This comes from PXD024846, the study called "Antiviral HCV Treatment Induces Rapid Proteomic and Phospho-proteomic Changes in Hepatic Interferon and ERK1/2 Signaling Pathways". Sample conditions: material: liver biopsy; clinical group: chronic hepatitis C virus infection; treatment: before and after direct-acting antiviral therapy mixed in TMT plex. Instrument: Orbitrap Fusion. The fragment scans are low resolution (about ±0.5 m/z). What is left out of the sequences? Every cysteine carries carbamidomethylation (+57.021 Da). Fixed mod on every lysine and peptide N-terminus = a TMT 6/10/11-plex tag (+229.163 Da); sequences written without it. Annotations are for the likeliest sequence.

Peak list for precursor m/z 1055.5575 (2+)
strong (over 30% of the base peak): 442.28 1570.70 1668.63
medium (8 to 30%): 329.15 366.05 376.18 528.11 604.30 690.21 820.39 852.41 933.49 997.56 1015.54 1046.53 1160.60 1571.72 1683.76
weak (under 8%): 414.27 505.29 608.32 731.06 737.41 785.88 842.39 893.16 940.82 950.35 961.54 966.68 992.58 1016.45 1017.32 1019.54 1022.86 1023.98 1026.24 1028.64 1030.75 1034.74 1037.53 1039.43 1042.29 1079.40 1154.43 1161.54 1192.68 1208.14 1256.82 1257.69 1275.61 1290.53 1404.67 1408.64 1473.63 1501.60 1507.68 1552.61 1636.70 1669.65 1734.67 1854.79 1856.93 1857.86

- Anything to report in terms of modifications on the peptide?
  Modified: yes (phosphorylation on S4).

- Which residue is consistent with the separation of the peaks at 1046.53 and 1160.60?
  The spacing of 114.07 matches asparagine (N), whose residue mass is 114.04.

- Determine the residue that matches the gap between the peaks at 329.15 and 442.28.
  The spacing of 113.13 matches leucine or isoleucine (L/I), whose residue mass is 113.08.

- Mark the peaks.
  376.18 y1 +K | 505.29 y2 +E | 604.30 y3 +V | 820.39 y5 +SE | 933.49 y6 +I | 1046.53 y7 +L | 1160.60 y8 +N | 1275.61 y9 +D | 1404.67 y10 +E | 1668.63 y12 +PS[+79.9663] | 329.15 b1 +V | 442.28 b2 +I | 950.35 b6 | 1290.53 b9 +NLI | 1734.67 b13 | 1028.64 y7-H2O | 1257.69 y9-H2O | 1473.63 y11-H3PO4 | 1570.70 y12-H3PO4 | 785.88 y12-H3PO4^2 | 1683.76 y13-H3PO4 | 842.39 y13-H3PO4^2 | 608.32 b4-H3PO4 | 737.41 b5-H3PO4 | 852.41 b6-H3PO4 | 1079.40 b8-H3PO4 | 1192.68 b9-H3PO4 | 1408.64 b11-H3PO4 | 1507.68 b12-H3PO4 | 1636.70 b13-H3PO4 | 414.27 a2 | 1161.54 y8 13C | 1669.65 y12 13C

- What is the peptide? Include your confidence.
  VIPS[+79.9663]EDNLISEVEK (high, 99%)

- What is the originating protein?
  Phosphatidate phosphatase LPIN2 (LPIN2, Q92539), residues 300 to 313.

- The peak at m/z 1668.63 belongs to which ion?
  The peak at m/z 1668.63 is assigned to y12, which represents the last 12 residues (PSEDNLISEVEK), charge 1+.